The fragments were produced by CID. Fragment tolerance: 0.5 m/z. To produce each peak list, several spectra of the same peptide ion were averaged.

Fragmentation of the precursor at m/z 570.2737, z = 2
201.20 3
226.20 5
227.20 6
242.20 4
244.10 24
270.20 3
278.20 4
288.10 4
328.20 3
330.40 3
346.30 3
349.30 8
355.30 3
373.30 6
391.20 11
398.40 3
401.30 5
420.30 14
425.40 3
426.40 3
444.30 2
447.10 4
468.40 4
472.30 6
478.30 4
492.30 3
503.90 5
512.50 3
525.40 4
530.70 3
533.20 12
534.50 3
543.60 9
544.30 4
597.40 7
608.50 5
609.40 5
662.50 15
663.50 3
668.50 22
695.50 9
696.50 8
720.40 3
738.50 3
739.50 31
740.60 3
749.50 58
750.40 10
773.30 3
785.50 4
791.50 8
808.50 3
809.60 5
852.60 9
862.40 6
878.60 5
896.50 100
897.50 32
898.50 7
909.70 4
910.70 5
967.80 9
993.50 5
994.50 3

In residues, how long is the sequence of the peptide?
10 residues in total.

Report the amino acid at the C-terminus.
That is lysine (K).

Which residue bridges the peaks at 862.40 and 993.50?
With a residue mass of 131.04, methionine (M) matches the gap of 131.10.

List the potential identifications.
{"DQFSEIAAMK": "high, 99%"}

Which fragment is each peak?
[(896.50, "y8"), (749.50, "y7"), (897.50, "y8 isotope"), (244.10, "b2"), (662.50, "y6"), (420.30, "y4"), (533.20, "y5"), (391.20, "b3"), (750.40, "y7 isotope"), (349.30, "y3"), (791.50, "b7"), (227.20, "b2-NH3"), (862.40, "b8"), (373.30, "b3-H2O"), (226.20, "b2-H2O"), (993.50, "b9"), (278.20, "y2"), (478.30, "b4"), (720.40, "b6"), (994.50, "b9 isotope"), (663.50, "y6 isotope")]

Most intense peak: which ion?
At m/z 896.50: y8, corresponding to the last 8 residues (FSEIAAMK), charge 1+.

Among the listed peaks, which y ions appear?
y2, y3, y4, y5, y6, y7 and y8.

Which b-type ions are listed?
b2, b3, b4, b6, b7, b8 and b9.

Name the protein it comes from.
Uncharacterized oxidoreductase C215.11c (SPBC215.11c, O94315), residues 147 to 156.